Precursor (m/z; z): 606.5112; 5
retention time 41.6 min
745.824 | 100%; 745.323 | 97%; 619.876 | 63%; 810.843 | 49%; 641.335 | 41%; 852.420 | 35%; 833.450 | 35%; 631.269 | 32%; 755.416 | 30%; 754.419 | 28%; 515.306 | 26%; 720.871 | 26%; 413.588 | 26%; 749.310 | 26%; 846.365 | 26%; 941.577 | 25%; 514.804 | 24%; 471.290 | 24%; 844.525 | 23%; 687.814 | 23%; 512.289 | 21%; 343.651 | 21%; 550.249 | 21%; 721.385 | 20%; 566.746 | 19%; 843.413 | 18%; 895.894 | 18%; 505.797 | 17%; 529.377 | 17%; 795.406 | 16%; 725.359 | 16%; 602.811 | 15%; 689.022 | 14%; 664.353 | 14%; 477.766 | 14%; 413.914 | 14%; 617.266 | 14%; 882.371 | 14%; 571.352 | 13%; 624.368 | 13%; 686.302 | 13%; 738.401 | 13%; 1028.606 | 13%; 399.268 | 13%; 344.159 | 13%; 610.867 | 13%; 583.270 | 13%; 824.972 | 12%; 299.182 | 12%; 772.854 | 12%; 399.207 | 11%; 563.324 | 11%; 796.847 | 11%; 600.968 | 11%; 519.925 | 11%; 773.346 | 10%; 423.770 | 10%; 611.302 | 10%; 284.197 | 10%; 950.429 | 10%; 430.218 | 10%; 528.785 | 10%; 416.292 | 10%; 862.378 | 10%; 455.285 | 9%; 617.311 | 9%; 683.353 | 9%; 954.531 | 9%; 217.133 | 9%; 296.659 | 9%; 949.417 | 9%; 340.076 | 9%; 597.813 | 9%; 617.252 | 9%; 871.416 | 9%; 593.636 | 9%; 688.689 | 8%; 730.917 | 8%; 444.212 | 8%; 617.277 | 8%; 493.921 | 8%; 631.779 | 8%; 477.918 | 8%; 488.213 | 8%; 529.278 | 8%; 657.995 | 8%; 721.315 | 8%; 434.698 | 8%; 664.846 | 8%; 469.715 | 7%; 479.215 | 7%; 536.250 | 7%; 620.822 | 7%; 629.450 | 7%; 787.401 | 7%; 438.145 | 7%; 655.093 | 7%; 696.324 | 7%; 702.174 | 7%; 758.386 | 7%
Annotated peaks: 399.21 (MAVP internal), 399.27 (y3-NH3), 413.59 (y11^3), 416.29 (y3), 455.29 (EVLL internal), 471.29 (y8^2), 505.80 (y9-H2O^2), 514.80 (y9^2), 515.31 (y9^2+i), 529.38 (y4), 566.75 (b9^2), 571.35 (y10^2), 610.87 (y11-H2O^2), 611.30 (PLSPSE internal), 619.88 (y11^2), 631.27 (b10^2), 687.81 (b11^2), 745.32 (b12^2), 745.82 (b12^2+i), 749.31 (b6-H2O), 810.84 (b13^2), 844.53 (y7), 846.37 (b14^2), 895.89 (b15^2), 941.58 (y8), 1028.61 (y9)
Putative peptide: GAWHEWDIHEIDMAVPLSPSEVLLKR, confident, 99%
Modified residues: none
Matched intensity: 44%
Measured neutral mass: 3027.520 Da
Residues the ladder does not order: G1-H9, S20-V22, L24-R26

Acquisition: Organism: Flavobacterium sp. F52. Sample details: strain: DSM2064 (UW101); material: whole cells; medium: minimal A medium with glucose. Cleavage enzyme: trypsin. Analysis was carried out on Orbitrap Fusion.